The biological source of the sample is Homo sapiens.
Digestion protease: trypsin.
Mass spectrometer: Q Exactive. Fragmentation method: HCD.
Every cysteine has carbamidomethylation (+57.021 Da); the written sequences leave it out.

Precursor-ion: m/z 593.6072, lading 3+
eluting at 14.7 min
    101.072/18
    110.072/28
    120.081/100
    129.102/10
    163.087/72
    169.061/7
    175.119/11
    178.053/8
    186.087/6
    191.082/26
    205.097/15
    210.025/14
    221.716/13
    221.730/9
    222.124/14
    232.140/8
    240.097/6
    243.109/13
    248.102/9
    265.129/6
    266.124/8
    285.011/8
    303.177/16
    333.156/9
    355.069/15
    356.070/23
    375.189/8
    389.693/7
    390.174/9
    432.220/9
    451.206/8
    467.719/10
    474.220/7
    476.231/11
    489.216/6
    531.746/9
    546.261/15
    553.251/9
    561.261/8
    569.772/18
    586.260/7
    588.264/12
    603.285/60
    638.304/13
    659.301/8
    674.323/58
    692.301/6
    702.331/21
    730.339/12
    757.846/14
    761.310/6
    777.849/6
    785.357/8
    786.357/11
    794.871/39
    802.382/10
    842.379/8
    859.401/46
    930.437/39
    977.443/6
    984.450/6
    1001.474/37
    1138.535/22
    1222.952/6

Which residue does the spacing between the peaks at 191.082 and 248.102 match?
The peaks are 57.020 apart, matching glycine (G) with residue mass 57.021.

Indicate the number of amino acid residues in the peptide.
Its length is 18 residues.

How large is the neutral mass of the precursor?
The value is 1777.800 Da, the product of (m/z − 1.00728) and 3.

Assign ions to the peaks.
  175.12 y1
  232.14 y2
  303.18 y3
  432.22 y4
  546.26 y5
  603.29 y6
  674.32 y7
  802.38 y8
  859.40 y9
  930.44 y10
  1001.47 y11
  1138.54 y12
  569.77 y12++
  638.30 y13++
  702.33 y15++
  794.87 y17++
  191.08 b1
  248.10 b2
  977.44 b10
  489.22 b10++
  553.25 b11++
  586.26 y6-NH3
  785.36 y8-NH3
  842.38 y9-NH3
  984.45 y11-NH3
  561.26 y12-NH3++
  757.85 y16-NH3++
  786.36 y17-NH3++
  761.31 b7-NH3
  163.09 a1
  186.09 int(GQ)
  243.11 int(GQG)
  266.12 int(GAH)
  101.07 imm Q
  110.07 imm H
  120.08 imm F

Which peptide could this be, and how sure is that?
[+43.0058]-FGQGAHHAAGQAGNEAGR
Match probability: 0.85